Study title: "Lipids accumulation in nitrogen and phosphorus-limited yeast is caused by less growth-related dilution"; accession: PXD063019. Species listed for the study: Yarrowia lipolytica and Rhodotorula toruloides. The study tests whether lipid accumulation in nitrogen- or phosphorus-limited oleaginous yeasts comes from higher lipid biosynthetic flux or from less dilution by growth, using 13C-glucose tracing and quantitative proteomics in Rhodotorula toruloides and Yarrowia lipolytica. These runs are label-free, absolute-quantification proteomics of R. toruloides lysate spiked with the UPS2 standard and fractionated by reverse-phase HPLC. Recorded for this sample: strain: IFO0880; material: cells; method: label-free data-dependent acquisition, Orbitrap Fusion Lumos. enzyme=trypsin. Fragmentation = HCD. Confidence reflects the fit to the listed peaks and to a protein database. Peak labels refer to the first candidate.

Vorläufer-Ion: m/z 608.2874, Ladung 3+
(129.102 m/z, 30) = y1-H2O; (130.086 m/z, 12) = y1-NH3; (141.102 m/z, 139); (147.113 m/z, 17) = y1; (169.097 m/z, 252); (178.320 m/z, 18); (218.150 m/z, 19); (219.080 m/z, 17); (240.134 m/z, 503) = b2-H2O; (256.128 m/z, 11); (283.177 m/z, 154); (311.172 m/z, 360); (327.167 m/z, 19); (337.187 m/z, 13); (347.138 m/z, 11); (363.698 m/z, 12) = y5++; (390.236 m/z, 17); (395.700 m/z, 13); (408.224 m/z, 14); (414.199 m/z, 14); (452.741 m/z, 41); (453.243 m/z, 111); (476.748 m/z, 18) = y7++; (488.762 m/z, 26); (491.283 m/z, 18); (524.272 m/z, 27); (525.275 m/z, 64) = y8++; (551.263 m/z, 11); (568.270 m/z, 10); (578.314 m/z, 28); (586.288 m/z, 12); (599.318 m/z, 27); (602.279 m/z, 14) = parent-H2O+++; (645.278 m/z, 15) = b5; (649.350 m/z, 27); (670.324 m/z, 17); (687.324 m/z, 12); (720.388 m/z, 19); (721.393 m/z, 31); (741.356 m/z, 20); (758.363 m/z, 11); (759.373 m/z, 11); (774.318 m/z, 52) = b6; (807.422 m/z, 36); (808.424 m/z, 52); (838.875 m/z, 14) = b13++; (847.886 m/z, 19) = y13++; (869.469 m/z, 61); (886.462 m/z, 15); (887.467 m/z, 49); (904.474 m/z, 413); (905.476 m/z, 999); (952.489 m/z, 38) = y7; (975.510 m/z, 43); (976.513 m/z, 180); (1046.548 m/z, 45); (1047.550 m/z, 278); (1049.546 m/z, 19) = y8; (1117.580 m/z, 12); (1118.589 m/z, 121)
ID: KEEEEEPPEYRPYK (high)
PTMs: none
Elemental formula: C81H119N19O29
Cleavages seen: 6 of 13
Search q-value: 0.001